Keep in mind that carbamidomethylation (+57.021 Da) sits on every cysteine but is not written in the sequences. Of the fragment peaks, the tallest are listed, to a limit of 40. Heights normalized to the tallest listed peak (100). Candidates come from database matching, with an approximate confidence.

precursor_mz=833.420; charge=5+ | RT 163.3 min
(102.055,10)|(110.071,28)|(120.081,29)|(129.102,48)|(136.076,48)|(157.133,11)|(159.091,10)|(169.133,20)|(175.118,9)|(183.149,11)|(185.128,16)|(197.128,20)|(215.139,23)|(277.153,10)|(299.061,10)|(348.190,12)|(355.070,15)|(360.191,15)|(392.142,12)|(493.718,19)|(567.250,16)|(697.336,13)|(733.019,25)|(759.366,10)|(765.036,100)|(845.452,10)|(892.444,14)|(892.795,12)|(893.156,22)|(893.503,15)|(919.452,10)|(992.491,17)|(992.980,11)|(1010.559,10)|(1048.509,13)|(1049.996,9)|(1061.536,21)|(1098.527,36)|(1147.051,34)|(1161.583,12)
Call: ATKSPEEGAETPVYLALLPPDAEGPHGQFVSEKRVEQW [possible]
Precursor neutral mass: 4162.064 Da
Peak identities:
* 845.452 = y(6)
* 1061.536 = y(8)
* 892.444 = y(15)^2
* 992.491 = y(17)^2
* 1049.996 = y(18)^2
* 1098.527 = y(19)^2
* 1147.051 = y(20)^2
* 765.036 = y(20)^3
* 157.133 = internal LA-28
* 169.133 = internal PV-28
* 185.128 = internal LA
* 197.128 = internal PV
* 277.153 = internal YL
* 348.190 = internal YLA
* 360.191 = internal PVY
* 102.055 = imm E
* 110.071 = imm H
* 120.081 = imm F
* 136.076 = imm Y
* 159.091 = imm W

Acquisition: Sample: Homo sapiens. The sample: material: peripheral blood mononuclear cells; treatment: untreated control; extract: cytoplasmic proteins; method: LC-MS/MS, Q Exactive. Fragmented by HCD.